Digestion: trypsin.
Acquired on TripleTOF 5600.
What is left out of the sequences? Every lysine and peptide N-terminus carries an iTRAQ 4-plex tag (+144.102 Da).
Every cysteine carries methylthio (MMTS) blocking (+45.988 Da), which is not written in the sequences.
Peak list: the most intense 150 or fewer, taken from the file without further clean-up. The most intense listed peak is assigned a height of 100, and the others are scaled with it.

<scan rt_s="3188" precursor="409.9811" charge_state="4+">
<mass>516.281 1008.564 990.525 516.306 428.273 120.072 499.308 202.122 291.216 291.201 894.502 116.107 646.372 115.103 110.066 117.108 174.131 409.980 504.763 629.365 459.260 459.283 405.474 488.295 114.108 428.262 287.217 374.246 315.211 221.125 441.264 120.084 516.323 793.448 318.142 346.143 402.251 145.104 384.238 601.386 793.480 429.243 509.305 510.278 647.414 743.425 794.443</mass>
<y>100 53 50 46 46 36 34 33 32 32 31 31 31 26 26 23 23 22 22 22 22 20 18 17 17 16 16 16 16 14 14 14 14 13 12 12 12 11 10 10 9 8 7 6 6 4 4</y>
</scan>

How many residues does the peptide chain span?
Residue count: 13.

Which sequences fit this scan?
GLSGGINTFFAHK
Match probability: 0.99
Not ruled out: none

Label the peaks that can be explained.
114.108 (reporter), 115.103 (reporter), 116.107 (reporter), 117.108 (reporter), 120.084 (imm. F), 287.217 (a2), 291.216 (y1), 315.211 (b2), 374.246 (a3), 384.238 (b3-H2O), 402.251 (b3), 405.474 (precursor-H2O 4+), 409.980 (precursor 4+), 428.273 (y2), 441.264 (b4-H2O), 459.260 (b4), 488.295 (a5), 499.308 (y3), 504.763 (y7 2+), 516.281 (b5), 629.365 (b6), 646.372 (y4), 743.425 (b7), 793.448 (y5), 894.502 (y6), 990.525 (y7-H2O)

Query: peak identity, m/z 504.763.
The signal at m/z 504.763 corresponds to y7 2+, namely the last 7 residues (NTFFAHK), charge 2+.